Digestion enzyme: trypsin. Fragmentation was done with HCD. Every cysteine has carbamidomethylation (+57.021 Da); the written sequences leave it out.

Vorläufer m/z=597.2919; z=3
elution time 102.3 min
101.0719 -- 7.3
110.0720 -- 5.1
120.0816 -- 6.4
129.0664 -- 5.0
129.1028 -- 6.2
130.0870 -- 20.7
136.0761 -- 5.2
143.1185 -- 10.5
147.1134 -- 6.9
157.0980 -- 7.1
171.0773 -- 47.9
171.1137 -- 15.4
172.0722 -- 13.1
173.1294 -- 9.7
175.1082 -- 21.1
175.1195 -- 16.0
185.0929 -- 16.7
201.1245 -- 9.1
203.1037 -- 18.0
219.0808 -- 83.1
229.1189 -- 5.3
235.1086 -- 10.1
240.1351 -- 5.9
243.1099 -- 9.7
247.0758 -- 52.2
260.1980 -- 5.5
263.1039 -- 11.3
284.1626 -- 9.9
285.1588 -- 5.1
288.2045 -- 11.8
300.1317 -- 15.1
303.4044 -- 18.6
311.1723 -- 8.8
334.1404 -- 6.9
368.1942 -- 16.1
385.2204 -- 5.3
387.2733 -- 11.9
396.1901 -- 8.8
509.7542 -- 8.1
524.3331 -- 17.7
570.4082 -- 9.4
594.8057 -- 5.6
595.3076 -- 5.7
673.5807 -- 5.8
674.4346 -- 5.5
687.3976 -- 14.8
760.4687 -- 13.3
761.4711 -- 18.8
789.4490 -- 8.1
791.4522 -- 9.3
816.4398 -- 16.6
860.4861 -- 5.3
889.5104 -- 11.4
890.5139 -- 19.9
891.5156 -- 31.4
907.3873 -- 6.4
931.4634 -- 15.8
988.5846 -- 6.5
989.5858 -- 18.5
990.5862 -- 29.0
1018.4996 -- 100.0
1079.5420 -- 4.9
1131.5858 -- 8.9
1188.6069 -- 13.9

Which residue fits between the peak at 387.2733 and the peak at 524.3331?
The observed gap, 137.0598, agrees with the residue mass of histidine (H), 137.0589.

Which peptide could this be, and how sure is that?
- DMLGANGISDEYHVIR: secure

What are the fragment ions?
- 1018.4996: y8
- 219.0808: a2
- 247.0758: b2
- 524.3331: y4
- 816.4398: y6
- 175.1195: y1
- 931.4634: y7
- 171.1137: internal-LG
- 300.1317: internal-GANG
- 687.3976: y5
- 1188.6069: y10
- 172.0722: internal-NG
- 387.2733: y3
- 288.2045: y2
- 143.1185: internal-LG-CO
- 173.1294: internal-IS-CO
- 243.1099: internal-GAN
- 201.1245: internal-IS
- 1131.5858: y9
- 509.7542: y8++
- 101.0719: internal-GA-CO
- 595.3076: y10++ iso1
- 594.8057: y10++
- 136.0761: imm Y
- 110.0720: imm H
- 285.1588: internal-NGI
- 129.0664: internal-GA

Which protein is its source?
glutaryl-CoA dehydrogenase (ETF) (152078_at, Q9VMC6), residues 370 to 385.

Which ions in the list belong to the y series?
y1, y2, y3, y4, y5, y6, y7, y8, y9 and y10.